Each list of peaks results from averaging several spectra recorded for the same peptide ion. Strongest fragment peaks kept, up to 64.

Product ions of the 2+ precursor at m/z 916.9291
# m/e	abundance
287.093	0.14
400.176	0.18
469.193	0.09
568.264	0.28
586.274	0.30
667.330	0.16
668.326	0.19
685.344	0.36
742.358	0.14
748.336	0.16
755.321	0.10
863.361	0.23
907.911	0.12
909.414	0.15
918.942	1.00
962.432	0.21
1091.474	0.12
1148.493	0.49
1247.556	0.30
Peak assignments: y6 748.336, y7 863.361, y8 962.432, y9 1091.474, y10 1148.493, y11 1247.556, b3 287.093, b4 400.176, b6 586.274, b7 685.344, b8 742.358, b5-H2O 469.193, b6-H2O 568.264, b7-H2O 667.330, b7-NH3 668.326, parent-H2O++ 907.911
Proposed sequence: GDNISVVGEVDEELDSR (99%)

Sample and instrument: The sample was obtained from Zea mays. The spectra were recorded with CID fragmentation.